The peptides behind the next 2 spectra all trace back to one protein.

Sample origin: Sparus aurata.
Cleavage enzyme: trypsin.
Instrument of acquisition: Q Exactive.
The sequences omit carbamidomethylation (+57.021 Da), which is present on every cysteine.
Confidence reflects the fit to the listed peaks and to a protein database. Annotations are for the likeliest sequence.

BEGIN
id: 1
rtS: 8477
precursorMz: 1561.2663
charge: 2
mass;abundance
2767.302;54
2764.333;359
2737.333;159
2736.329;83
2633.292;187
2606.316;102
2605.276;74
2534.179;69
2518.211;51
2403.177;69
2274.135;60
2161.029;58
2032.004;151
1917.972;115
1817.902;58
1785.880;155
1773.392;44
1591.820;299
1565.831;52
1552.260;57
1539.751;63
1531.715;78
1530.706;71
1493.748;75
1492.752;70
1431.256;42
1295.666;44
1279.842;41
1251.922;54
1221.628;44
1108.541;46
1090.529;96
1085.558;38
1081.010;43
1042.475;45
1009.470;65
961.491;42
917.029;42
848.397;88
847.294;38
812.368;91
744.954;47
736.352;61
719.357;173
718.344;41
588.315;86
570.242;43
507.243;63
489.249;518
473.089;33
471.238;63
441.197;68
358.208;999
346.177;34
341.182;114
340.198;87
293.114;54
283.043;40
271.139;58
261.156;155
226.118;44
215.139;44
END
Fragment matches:
261.156 → y2 +NK
358.208 → y3 +P
489.249 → y4 +M
588.315 → y5 +V
719.357 → y6 +M
848.397 → y7 +E
961.491 → y8 +I
1090.529 → y9 +E
1530.706 → y13
1785.880 → y15 +RV
215.139 → b2 +TL
507.243 → b4 +YE
736.352 → b6 +TQ
1009.470 → b8 +CL
1108.541 → b9 +V
1221.628 → b10 +L
1492.752 → b12 +DR
1591.820 → b13 +V
1817.902 → b15 +PE
2032.004 → b17 +VD
2161.029 → b18 +E
1081.010 → b18++
2274.135 → b19 +I
2403.177 → b20 +E
2534.179 → b21 +M
2633.292 → b22 +V
2764.333 → b23 +M
340.198 → y3-H2O
341.182 → y3-NH3
471.238 → y4-H2O
718.344 → b6-H2O
2605.276 → a22
2736.329 → a23
1552.260 → prec-H2O++
293.114 → internal YE
441.197 → internal PEVD
570.242 → internal PEVDE
1493.748 → b12 13C
1531.715 → y13 13C
2737.333 → a23 13C
Putative IDs:
#1 TLYETQCLVLDRVPEVDEIEMVMPNK, very strong, 99%

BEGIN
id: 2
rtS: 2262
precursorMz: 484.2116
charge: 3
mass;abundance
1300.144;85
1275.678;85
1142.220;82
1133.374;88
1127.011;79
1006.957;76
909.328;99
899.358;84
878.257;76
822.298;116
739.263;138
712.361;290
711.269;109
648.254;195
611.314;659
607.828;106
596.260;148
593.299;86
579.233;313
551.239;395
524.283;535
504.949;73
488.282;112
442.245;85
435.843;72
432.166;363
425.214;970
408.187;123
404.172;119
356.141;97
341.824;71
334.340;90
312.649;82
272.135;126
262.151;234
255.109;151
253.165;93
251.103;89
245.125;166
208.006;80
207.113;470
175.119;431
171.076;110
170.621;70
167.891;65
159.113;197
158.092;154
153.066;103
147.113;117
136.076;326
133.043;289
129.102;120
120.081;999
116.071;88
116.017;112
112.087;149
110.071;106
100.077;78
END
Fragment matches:
175.119 → y1 +R
262.151 → y2 +S
425.214 → y3 +Y
524.283 → y4 +V
611.314 → y5 +S
712.361 → y6 +T
272.135 → b2 +DR
432.166 → b3 +C
579.233 → b4 +F
739.263 → b5 +C
158.092 → y1-NH3
245.125 → y2-NH3
408.187 → y3-NH3
593.299 → y5-H2O
255.109 → b2-NH3
822.298 → b6-H2O
909.328 → b7-H2O
404.172 → a3
551.239 → a4
711.269 → a5
251.103 → internal YS
112.087 → R-NH3 immonium
120.081 → F immonium
133.043 → C(cam) immonium
136.076 → Y immonium
Putative IDs:
#1 DRCFCTSVYSR, very strong, 99%

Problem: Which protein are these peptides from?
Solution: Uricase (uox, A0A671YRD6).

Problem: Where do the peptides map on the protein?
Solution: DRCFCTSVYSR (181-191), TLYETQCLVLDRVPEVDEIEMVMPNK (233-258).

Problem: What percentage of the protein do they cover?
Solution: Coverage 12% (37/299 residues).